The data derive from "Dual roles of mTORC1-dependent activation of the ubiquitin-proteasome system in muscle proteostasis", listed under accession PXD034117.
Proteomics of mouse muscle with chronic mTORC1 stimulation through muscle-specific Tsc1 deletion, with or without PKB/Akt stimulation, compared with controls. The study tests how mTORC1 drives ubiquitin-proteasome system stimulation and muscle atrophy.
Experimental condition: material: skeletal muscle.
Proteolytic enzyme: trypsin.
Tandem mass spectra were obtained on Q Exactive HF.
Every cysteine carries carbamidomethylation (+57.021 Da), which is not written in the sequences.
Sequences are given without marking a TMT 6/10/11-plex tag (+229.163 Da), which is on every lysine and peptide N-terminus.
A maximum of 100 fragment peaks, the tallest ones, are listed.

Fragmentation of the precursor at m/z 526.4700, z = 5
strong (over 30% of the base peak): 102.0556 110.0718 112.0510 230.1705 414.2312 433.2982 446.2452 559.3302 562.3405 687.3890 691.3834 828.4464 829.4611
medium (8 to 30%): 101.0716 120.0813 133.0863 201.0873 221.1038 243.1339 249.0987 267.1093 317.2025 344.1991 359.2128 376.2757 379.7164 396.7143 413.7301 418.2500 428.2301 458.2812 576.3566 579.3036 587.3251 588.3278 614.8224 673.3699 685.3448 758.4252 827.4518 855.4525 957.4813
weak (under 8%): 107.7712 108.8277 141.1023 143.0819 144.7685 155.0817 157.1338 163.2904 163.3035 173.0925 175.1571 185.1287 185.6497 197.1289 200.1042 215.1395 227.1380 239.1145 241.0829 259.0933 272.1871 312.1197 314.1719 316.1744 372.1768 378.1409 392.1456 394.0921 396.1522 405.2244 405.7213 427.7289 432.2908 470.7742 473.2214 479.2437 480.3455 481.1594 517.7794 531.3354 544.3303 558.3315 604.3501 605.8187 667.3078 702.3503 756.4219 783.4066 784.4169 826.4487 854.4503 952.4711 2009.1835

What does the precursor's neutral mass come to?
Neutral mass: 2627.314 Da; formula: (m/z − 1.00728) × 5.

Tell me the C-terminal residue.
Residue: lysine (K).

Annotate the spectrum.
* 376.2757 = y1 +K
* 433.2982 = y2 +G
* 562.3405 = y3 +E
* 691.3834 = y4 +E
* 828.4464 = y5 +H
* 957.4813 = y6 +E
* 479.2437 = y6^2
* 579.3036 = y8^2 +SL
* 614.8224 = y9^2 +A
* 317.2025 = b1 +S
* 446.2452 = b2 +E
* 559.3302 = b3 +L
* 687.3890 = b4 +Q
* 758.4252 = b5 +A
* 829.4611 = b6 +A
* 544.3303 = y3-18
* 673.3699 = y4-18
* 405.7213 = y5-18^2
* 605.8187 = y9-18^2
* 428.2301 = b2-18
* 418.2500 = a2
* 531.3354 = a3
* 143.0819 = AA internal
* 157.1338 = AL-28 internal
* 173.0925 = EA-28 internal
* 185.1287 = AL internal
* 200.1042 = QA internal
* 201.0873 = EA internal
* 215.1395 = EL-28 internal
* 239.1145 = EH-28 internal
* 241.0829 = EE-18 internal
* 243.1339 = EL internal
* 249.0987 = EH-18 internal
* 259.0933 = EE internal
* 267.1093 = EH internal
* 314.1719 = ALE internal
* 372.1768 = LEE internal
* 378.1409 = EHE-18 internal
* 396.1522 = EHE internal
* 101.0716 = imm(Q)
* 102.0556 = imm(E)
* 110.0718 = imm(H)
* 230.1705 = intact tag

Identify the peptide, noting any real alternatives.
SELQAALEEAEASLEHEEGK [0.90]

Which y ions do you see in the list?
y1, y2, y3, y4, y5, y6, y8 and y9.

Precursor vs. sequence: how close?
Calc. m/z 526.4739, error -7.4 ppm.

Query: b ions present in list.
b1, b2, b3, b4, b5 and b6.

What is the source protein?
Myosin-1 (Myh1, Q5SX40), residues 1545 to 1564.